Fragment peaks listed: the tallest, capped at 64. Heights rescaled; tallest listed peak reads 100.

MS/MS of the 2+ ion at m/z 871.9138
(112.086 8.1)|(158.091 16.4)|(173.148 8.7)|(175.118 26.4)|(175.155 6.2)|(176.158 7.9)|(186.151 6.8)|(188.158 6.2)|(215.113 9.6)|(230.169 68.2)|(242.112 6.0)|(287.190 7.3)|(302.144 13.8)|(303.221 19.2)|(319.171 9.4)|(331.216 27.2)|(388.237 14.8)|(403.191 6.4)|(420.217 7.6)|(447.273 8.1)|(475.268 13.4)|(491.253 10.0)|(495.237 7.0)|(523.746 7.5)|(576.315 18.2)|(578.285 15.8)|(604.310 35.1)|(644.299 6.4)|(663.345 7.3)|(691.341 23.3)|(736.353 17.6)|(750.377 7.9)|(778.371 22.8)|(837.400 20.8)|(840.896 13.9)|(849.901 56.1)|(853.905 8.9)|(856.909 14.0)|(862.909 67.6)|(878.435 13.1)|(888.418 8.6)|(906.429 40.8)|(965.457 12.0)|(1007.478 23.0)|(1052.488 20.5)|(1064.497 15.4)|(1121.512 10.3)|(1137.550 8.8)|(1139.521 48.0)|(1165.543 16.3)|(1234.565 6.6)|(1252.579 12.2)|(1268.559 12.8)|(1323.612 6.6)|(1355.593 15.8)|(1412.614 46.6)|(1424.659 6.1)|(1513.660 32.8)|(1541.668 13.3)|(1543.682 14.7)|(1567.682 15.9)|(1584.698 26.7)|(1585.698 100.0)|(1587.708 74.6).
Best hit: (tmt)-TGSESSQTGTSATSGR
Estimated confidence: high
PTMs: a TMT 6/10/11-plex tag on the N-terminus
Mass error: -8.7 ppm
Cleavages seen: 14 of 15
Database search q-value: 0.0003
Measured neutral mass: 1741.813 Da
Order taken from the database: S14-G15
Fragment annotation: 175.118 y1 | 319.171 y3 | 420.217 y4 | 491.253 y5 | 578.285 y6 | 736.353 y8 | 837.400 y9 | 965.457 y10 | 1052.488 y11 | 1139.521 y12 | 1268.559 y13 | 1355.593 y14 | 1412.614 y15 | 331.216 b1 | 388.237 b2 | 475.268 b3 | 604.310 b4 | 691.341 b5 | 778.371 b6 | 906.429 b7 | 1007.478 b8 | 1064.497 b9 | 1165.543 b10 | 1252.579 b11 | 1323.612 b12 | 1424.659 b13 | 158.091 y1-17 | 215.113 y2-17 | 302.144 y3-17 | 403.191 y4-17 | 1121.512 y12-18 | 888.418 b7-18 | 1234.565 b11-18 | 303.221 a1 | 447.273 a3 | 576.315 a4 | 663.345 a5 | 750.377 a6 | 878.435 a7 | 1137.550 a10 | 862.909 prec-18^2+ | 112.086 imm(R-17) | 230.169 whole tag

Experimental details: The protease here was trypsin. Fragmentation = HCD.